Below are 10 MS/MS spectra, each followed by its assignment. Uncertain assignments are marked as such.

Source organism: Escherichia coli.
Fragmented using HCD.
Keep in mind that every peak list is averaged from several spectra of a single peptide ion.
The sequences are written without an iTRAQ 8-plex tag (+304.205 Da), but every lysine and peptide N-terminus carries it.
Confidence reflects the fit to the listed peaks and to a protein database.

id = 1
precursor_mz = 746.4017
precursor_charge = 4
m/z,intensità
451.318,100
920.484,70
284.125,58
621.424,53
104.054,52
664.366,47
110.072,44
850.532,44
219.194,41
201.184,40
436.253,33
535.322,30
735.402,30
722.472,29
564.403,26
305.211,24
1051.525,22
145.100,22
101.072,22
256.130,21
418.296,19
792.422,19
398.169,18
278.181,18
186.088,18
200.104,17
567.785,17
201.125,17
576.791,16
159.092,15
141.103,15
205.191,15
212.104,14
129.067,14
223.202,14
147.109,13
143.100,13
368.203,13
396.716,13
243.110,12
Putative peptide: MVEAGQMTATVAQNPADIGATGLK
Conf.: near certain
Peaks accounted for: 451.318 -> y1 | 564.403 -> y2 | 621.424 -> y3 | 722.472 -> y4 | 850.532 -> y6 | 436.253 -> b1 | 535.322 -> b2 | 664.366 -> b3 | 735.402 -> b4 | 792.422 -> b5 | 920.484 -> b6 | 1051.525 -> b7 | 129.067 -> internal AG | 186.088 -> internal GQ | 200.104 -> internal AQ | 201.125 -> internal TV | 212.104 -> internal NP | 243.110 -> internal QN | 284.125 -> internal PAD | 398.169 -> internal NPAD | 101.072 -> immonium Q | 104.054 -> immonium M | 305.211 -> tag ion

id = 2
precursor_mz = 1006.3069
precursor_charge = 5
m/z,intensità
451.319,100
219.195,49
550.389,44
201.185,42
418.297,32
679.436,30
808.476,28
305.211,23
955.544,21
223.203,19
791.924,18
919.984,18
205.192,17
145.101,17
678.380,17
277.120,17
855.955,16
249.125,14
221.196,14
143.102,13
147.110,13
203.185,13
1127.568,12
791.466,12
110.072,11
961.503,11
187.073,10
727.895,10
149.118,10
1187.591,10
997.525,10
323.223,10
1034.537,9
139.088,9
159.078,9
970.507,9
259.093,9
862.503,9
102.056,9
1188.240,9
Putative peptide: LMEIAQQQHAQQQTAGADASANNAKDDDVVDAEFEEVK
Conf.: very likely
Peaks accounted for: 451.319 -> y1 | 550.389 -> y2 | 679.436 -> y3 | 808.476 -> y4 | 955.544 -> y5 | 418.297 -> b1 | 678.380 -> b3 | 791.466 -> b4 | 862.503 -> b5 | 727.895 -> b10(2+) | 791.924 -> b11(2+) | 855.955 -> b12(2+) | 919.984 -> b13(2+) | 970.507 -> b14(2+) | 1034.537 -> b16(2+) | 1127.568 -> b18(2+) | 961.503 -> b14-H2O(2+) | 159.078 -> internal AS | 187.073 -> internal AD | 249.125 -> internal EF-CO | 259.093 -> internal EE | 277.120 -> internal EF | 102.056 -> immonium E | 110.072 -> immonium H | 305.211 -> tag ion

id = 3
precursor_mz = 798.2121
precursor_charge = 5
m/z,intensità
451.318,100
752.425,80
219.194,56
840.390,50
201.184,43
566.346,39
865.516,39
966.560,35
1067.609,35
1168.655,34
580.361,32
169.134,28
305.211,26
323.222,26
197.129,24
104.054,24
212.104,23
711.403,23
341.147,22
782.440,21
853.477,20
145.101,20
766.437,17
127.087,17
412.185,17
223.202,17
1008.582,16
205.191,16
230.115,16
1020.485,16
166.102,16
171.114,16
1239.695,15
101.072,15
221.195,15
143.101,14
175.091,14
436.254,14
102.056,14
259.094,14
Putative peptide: MGTMDPTFNPVITDDSAAFSEKAVAAMEK
Conf.: very likely
Peaks accounted for: 451.318 -> y1 | 580.361 -> y2 | 711.403 -> y3 | 782.440 -> y4 | 853.477 -> y5 | 436.254 -> b1 | 840.390 -> b5 | 1020.485 -> b7-H2O | 212.104 -> internal SAA-H2O | 230.115 -> internal SAA | 102.056 -> immonium E | 104.054 -> immonium M | 305.211 -> tag ion

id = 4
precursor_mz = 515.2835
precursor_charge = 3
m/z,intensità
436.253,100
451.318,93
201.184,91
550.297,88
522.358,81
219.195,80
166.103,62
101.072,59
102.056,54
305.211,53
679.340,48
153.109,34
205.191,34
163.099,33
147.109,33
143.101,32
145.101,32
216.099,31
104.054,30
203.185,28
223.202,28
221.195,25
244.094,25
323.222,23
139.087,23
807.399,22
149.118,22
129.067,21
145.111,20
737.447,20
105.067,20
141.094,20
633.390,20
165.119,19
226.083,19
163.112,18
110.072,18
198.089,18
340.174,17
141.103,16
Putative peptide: MNEQSQAK
Conf.: near certain
Peaks accounted for: 451.318 -> y1 | 522.358 -> y2 | 737.447 -> y4 | 436.253 -> b1 | 550.297 -> b2 | 679.340 -> b3 | 807.399 -> b4 | 633.390 -> y3-NH3 | 101.072 -> immonium Q | 102.056 -> immonium E | 104.054 -> immonium M | 305.211 -> tag ion

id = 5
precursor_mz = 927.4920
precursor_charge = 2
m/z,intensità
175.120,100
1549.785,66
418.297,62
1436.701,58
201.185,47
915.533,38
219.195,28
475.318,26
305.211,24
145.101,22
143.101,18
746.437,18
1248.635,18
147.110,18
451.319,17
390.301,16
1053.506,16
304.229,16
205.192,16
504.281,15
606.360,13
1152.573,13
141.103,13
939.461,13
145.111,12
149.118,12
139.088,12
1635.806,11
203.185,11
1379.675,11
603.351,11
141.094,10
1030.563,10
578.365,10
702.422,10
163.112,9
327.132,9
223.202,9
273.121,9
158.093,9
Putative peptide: LGMSMDNVVVTLDR
Conf.: near certain
Peaks accounted for: 175.120 -> y1 | 504.281 -> y4 | 603.351 -> y5 | 702.422 -> y6 | 915.533 -> y8 | 1030.563 -> y9 | 1248.635 -> y11 | 1379.675 -> y12 | 1436.701 -> y13 | 418.297 -> b1 | 475.318 -> b2 | 606.360 -> b3 | 939.461 -> b6 | 1053.506 -> b7 | 1152.573 -> b8 | 158.093 -> y1-NH3 | 273.121 -> y2-NH3 | 390.301 -> a1 | 578.365 -> a3 | 305.211 -> tag ion

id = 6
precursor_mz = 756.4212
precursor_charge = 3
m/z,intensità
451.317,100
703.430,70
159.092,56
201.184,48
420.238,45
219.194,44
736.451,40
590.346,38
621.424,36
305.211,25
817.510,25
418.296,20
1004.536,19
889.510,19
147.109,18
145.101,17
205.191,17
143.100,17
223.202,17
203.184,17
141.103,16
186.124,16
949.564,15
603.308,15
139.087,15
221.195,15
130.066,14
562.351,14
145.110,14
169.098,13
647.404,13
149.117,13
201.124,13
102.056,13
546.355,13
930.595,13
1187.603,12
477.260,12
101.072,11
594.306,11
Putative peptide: N[Deamidated]GLLWDNSLNVDGIK
Conf.: near certain
Peaks accounted for: 451.317 -> y1 | 621.424 -> y3 | 736.451 -> y4 | 949.564 -> y6 | 420.238 -> b1 | 477.260 -> b2 | 590.346 -> b3 | 703.430 -> b4 | 889.510 -> b5 | 1004.536 -> b6 | 817.510 -> y5-H2O | 1187.603 -> b8-H2O | 562.351 -> a3 | 201.124 -> internal SL | 159.092 -> immonium W | 305.211 -> tag ion

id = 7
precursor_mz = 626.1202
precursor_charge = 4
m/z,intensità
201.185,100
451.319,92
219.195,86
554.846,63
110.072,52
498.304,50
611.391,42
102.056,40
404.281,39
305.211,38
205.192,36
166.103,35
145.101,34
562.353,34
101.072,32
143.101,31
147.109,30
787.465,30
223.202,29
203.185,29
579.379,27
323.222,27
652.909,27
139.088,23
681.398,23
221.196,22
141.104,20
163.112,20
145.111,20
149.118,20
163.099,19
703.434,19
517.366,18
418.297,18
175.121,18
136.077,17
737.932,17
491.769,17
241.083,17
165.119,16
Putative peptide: KEELLTTQEELQK
Conf.: very likely
Peaks accounted for: 451.319 -> y1 | 579.379 -> y2 | 498.304 -> b3(2+) | 554.846 -> b4(2+) | 611.391 -> b5(2+) | 562.353 -> y2-NH3 | 652.909 -> b6-H2O(2+) | 703.434 -> b7-H2O(2+) | 101.072 -> immonium Q | 102.056 -> immonium E | 305.211 -> tag ion

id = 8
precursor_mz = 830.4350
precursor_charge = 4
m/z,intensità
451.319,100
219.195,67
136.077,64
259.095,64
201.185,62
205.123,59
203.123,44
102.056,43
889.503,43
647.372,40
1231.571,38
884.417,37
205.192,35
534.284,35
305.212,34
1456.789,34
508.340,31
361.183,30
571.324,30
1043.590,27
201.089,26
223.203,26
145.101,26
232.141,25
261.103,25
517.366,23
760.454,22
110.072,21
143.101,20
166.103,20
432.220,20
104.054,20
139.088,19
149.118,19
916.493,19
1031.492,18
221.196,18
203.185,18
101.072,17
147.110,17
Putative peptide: NDLIEPFFDDTQIFIYPGFQYK
Conf.: very likely
Peaks accounted for: 451.319 -> y1 | 1043.590 -> y6 | 534.284 -> b2 | 647.372 -> b3 | 760.454 -> b4 | 889.503 -> b5 | 101.072 -> immonium Q | 102.056 -> immonium E | 136.077 -> immonium Y | 305.212 -> tag ion

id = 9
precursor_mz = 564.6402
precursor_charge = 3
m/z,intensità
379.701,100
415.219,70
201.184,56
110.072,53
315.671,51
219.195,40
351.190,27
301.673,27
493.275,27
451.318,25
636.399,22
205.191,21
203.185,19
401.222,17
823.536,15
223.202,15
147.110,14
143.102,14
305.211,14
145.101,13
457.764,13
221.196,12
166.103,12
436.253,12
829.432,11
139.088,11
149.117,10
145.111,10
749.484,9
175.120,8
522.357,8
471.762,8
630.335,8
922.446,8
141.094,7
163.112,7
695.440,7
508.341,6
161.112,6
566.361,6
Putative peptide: TSQDADFTAK
Conf.: very likely
Peaks accounted for: 451.318 -> y1 | 522.357 -> y2 | 493.275 -> b2 | 922.446 -> b6 | 305.211 -> tag ion

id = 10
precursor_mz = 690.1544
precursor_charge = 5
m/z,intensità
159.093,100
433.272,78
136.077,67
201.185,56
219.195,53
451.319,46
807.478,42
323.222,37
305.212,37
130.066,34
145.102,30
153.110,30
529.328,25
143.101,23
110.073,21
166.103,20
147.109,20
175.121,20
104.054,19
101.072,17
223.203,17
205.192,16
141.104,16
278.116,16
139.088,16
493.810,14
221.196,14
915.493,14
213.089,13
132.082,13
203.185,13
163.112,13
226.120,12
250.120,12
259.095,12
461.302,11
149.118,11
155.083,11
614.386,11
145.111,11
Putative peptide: QPDGSWVNYNYDWMFKPGAMK
Conf.: toss-up
Peaks accounted for: 451.319 -> y1 | 807.478 -> y5 | 433.272 -> b1 | 226.120 -> internal PGA | 101.072 -> immonium Q | 104.054 -> immonium M | 136.077 -> immonium Y | 159.093 -> immonium W | 305.212 -> tag ion